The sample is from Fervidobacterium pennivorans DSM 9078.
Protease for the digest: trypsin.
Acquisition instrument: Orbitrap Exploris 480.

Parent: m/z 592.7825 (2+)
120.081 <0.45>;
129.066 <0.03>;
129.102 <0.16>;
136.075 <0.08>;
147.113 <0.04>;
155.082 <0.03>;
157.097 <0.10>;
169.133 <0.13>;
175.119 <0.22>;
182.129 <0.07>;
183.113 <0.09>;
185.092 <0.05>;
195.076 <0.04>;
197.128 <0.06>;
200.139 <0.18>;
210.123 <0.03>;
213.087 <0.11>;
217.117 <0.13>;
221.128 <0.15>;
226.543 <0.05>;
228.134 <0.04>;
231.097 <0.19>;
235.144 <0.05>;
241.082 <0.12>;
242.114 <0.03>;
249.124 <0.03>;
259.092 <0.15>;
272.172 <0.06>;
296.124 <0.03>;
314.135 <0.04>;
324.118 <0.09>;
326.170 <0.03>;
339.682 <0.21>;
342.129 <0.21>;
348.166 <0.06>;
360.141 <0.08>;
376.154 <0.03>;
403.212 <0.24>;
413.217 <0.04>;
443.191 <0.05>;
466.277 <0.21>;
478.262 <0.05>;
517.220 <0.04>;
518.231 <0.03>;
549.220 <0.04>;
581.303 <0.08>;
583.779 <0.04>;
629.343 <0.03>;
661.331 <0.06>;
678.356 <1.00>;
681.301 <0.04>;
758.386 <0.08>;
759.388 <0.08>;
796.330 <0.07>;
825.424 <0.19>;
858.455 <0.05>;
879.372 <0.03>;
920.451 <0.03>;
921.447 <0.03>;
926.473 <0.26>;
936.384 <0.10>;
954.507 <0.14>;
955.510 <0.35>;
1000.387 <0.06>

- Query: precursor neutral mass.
  It is 1183.550 Da, since (m/z − 1.00728) × 2 gives that value.

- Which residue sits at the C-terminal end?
  It is arginine (R).

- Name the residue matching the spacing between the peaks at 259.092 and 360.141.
  The gap comes to 101.049. The residue that fits is threonine (T), residue mass 101.048.

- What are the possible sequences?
  * EETFPDYKR (confidence 99%)

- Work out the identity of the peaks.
  678.36 -> y5 | 120.08 -> imm. F | 926.47 -> y7 | 175.12 -> y1 | 342.13 -> b3-H2O | 339.68 -> y5^2 | 466.28 -> y3 | 825.42 -> y6 | 231.10 -> a2 | 259.09 -> b2 | 221.13 -> internal TF-CO | 241.08 -> b2-H2O | 213.09 -> internal PD | 136.08 -> imm. Y | 581.30 -> y4 | 360.14 -> b3 | 661.33 -> y5-NH3 | 185.09 -> internal PD-CO | 413.22 -> y6^2 | 583.78 -> precursor-H2O^2 | 249.12 -> internal TF

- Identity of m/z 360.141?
  What appears at m/z 360.141 is b3, namely the first 3 residues (EET), charge 1+.

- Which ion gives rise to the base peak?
  You are looking at y5 at m/z 678.356, which corresponds to the last 5 residues (PDYKR), charge 1+.

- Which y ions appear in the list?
  y1, y3, y4, y5, y6 and y7.